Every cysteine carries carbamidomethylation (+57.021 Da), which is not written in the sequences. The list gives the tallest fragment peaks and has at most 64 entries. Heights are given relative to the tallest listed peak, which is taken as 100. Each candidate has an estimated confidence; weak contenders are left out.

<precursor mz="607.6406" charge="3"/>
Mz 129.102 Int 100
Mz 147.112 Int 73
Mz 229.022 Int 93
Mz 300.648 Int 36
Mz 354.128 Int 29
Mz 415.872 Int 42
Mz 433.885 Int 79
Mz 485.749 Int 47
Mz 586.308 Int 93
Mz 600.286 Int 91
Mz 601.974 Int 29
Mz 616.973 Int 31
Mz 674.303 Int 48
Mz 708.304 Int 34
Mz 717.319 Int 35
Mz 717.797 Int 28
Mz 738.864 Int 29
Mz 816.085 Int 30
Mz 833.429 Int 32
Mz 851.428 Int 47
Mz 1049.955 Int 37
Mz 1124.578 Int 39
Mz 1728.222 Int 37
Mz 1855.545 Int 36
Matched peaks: {"147.112": "y(1)+ +K", "833.429": "y(7)+", "485.749": "y(8)++ +H", "1124.578": "y(10)+ +PG", "600.286": "b(5)+", "300.648": "b(5)++", "851.428": "b(8)+ +PPG", "717.319": "b(13)++", "129.102": "y(1)-H2O+", "708.304": "b(13)-H2O++", "586.308": "prec-CH4SO+++", "601.974": "prec-NH3+++"}
Top hit: RPM[+15.9949]QAPPGHDQDSLKK (prob. 90%)
PTMs: oxidation on M3
Chemical formula: C76H125N25O25S
Calculated mass: 1819.8999 Da
Mass error: +0.0 ppm
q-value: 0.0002
Observed mass: 1819.900 Da
Order not fixed by the main ion series: R1-A5, P7-G8, D10-S13, L14-K15

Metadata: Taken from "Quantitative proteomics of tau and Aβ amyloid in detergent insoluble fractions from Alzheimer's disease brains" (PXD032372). Species: Homo sapiens. Experimental condition: material: frontal cortex; clinical group: Alzheimer's disease. The peptides come from proteins digested with trypsin. The spectra come from Orbitrap Eclipse, and fragmentation was by HCD.